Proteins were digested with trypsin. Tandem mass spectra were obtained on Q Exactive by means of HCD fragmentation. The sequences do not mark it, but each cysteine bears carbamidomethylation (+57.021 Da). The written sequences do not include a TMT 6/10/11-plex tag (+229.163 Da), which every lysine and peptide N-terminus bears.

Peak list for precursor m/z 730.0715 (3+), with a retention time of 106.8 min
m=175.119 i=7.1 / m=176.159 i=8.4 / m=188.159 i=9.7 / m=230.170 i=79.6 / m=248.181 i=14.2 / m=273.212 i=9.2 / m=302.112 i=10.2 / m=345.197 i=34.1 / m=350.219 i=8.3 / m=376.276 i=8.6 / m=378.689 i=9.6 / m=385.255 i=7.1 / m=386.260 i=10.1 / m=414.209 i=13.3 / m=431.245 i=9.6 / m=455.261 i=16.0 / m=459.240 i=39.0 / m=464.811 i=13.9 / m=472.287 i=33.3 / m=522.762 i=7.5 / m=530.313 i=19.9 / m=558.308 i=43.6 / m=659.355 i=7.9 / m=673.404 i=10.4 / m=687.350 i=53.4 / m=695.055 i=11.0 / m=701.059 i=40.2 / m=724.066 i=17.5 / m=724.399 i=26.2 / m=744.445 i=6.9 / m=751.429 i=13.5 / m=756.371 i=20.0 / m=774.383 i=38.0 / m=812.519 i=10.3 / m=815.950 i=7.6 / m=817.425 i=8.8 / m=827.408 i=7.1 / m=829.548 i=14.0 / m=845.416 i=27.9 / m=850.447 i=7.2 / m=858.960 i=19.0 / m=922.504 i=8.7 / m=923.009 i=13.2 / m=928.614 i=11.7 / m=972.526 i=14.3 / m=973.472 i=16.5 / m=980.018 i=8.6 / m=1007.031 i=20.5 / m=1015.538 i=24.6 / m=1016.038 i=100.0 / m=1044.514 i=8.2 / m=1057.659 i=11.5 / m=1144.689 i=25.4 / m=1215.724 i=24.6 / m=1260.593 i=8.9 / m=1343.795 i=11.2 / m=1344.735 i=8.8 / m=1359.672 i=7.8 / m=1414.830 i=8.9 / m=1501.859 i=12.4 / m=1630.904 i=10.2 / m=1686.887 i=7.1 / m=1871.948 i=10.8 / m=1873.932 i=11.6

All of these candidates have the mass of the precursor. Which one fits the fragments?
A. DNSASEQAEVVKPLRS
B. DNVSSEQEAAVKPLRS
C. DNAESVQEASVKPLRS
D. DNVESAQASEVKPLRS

D, which is DNVESAQASEVKPLRS. Matched b and y ion counts: 10 for A, 13 for B, 14 for C and 25 for D.

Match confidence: 99%
Fragment assignments: 472.287: y4; 829.548: y5 +K; 928.614: y6 +V; 464.811: y6++; 1057.659: y7 +E; 1144.689: y8 +S; 1215.724: y9 +A; 1343.795: y10 +Q; 1414.830: y11 +A; 1501.859: y12 +S; 751.429: y12++; 1630.904: y13 +E; 815.950: y13++; 922.504: y15++ +NV; 345.197: b1 +D; 459.240: b2 +N; 558.308: b3 +V; 687.350: b4 +E; 774.383: b5 +S; 845.416: b6 +A; 973.472: b7 +Q; 1044.514: b8 +A; 1260.593: b10 +SE; 1359.672: b11 +V; 858.960: b12++ +K; 455.261: y4-NH3; 812.519: y5-NH3; 756.371: b5-H2O; 827.408: b6-H2O; 850.447: b12-NH3++; 431.245: a2; 530.313: a3; 659.355: a4; 817.425: a6; 724.066: parent-H2O+++; 724.399: parent-NH3+++; 673.404: internal SEVK; 230.170: whole tag; 923.009: y15++ isotope